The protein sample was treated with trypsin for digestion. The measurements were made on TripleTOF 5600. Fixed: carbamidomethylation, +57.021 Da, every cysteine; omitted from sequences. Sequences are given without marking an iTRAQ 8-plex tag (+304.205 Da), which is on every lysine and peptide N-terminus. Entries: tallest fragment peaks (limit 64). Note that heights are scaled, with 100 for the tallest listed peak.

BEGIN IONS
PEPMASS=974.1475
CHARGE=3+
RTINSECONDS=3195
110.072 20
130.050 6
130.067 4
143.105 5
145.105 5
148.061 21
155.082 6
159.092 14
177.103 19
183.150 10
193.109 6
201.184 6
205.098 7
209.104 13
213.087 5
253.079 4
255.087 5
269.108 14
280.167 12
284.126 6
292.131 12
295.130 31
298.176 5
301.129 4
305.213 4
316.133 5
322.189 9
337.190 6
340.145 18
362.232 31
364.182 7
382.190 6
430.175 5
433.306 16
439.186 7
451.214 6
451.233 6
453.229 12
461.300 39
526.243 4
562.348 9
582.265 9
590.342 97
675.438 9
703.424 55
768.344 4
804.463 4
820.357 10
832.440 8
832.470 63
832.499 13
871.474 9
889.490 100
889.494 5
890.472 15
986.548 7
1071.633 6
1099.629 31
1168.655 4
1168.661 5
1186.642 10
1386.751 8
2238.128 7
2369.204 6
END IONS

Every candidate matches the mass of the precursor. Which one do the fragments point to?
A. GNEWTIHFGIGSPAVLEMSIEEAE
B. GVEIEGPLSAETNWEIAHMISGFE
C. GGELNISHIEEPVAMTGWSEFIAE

Answer: B
Matched fragment ions of the b and y series: 2 for A, 16 for B and 2 for C.

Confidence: confident, 99%
Fragment annotation: 110.072 immonium H, 130.050 y1-H2O, 148.061 y1, 155.082 int. GP, 159.092 immonium W, 177.103 int. GF-CO, 205.098 int. GF, 209.104 int. AH, 269.108 int. HM, 280.167 int. PLS-H2O, 284.126 int. EGP, 292.131 int. SGF, 295.130 y2, 298.176 int. PLS, 301.129 int. NW, 305.213 cleaved tag, 322.189 int. IAH, 340.145 int. AHM, 362.232 b1, 382.190 int. HMI, 430.175 int. NWE, 433.306 a2, 439.186 y4, 451.233 int. EIAH, 453.229 int. IAHM, 461.300 b2, 562.348 a3, 590.342 b3, 675.438 a4, 703.424 b4, 820.357 y7, 832.470 b5, 871.474 b6-H2O, 889.494 b6, 986.548 b7, 1071.633 a8, 1099.629 b8, 1168.655 b9-H2O, 1186.642 b9, 1386.751 b11, 2238.128 b18, 2369.204 b19